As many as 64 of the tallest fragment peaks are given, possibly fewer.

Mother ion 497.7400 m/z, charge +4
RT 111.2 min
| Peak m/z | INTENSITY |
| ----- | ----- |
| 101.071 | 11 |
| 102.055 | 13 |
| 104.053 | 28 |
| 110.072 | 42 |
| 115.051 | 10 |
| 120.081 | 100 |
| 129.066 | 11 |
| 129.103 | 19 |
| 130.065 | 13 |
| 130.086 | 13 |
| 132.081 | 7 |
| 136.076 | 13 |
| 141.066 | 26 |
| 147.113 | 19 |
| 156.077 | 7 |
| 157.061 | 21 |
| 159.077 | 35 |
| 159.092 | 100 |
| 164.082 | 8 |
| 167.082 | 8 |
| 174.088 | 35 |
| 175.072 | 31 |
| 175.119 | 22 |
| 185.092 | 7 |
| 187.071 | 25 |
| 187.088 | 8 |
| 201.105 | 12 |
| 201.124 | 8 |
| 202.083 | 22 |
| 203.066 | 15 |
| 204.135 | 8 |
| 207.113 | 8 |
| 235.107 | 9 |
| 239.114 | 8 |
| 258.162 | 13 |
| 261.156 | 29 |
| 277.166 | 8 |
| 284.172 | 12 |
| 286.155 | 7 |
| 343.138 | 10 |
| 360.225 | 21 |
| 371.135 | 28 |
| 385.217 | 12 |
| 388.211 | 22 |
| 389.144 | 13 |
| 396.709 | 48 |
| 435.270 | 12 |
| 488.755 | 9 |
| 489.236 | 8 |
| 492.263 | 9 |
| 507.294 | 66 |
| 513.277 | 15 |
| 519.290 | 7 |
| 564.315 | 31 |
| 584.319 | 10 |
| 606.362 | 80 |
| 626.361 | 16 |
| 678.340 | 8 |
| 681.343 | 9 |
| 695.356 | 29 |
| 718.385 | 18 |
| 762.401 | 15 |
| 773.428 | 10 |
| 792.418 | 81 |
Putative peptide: GEMM(+15.99)DLQHGSLFLQTHK (confidence 55%); alternatively GEM(+15.99)MDLQHGSLFLQTHK (confidence 45%)
The site of the modification is ambiguous.
Protein match: L-lactate dehydrogenase B chain (LDHB, P00337)
Residues: 60-76
Species: Gallus gallus
Neutral mass: 1986.931 Da
Annotation under the best match: immonium F (120.081); immonium H (110.072); a2 (159.077); immonium M (104.053); b2 (187.071); y1 (147.113); y1-18 (129.103); y5 (626.361); y4 (513.277); y13^2 (762.401); immonium E (102.055); y1-17 (130.086); y3 (385.217); y2 (284.172); immonium Q (101.071); y6 (773.428); y10^2 (584.319)

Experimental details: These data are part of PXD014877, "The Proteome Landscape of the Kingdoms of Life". The sample: organism: Gallus gallus; fraction: high-pH fraction 7. Digestion was done with trypsin. Acquisition details: instrument Q Exactive, fragmentation HCD.